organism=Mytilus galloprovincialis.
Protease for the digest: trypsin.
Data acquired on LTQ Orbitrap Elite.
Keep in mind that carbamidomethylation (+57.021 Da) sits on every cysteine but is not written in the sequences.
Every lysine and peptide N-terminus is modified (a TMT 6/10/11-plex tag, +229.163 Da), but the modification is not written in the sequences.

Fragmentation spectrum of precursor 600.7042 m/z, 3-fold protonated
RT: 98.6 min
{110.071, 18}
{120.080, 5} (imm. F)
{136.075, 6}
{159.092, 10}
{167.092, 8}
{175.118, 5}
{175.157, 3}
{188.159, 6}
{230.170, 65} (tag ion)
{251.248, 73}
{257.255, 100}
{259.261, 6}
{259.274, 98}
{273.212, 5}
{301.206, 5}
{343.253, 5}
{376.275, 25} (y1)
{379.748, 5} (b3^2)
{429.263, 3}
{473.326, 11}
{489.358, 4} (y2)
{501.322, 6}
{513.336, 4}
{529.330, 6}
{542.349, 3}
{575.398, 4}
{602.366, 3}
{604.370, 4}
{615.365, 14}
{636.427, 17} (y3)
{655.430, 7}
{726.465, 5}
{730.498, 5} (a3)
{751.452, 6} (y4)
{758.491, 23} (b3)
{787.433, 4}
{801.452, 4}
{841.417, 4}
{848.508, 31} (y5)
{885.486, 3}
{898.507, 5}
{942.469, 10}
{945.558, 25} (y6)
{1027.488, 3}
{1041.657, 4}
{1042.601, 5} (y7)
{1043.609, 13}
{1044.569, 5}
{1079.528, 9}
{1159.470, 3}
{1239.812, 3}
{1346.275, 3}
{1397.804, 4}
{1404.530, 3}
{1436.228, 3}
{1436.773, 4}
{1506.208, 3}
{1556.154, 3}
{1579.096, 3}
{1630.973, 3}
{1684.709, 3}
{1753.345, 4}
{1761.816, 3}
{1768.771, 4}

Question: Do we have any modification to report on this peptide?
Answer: Modifications to report: none.

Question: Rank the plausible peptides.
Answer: GKNPPPDFLK - very strong

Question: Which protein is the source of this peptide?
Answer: Importin subunit alpha (MGAL_10B011158, A0A8B6EZB4), residues 237 to 246.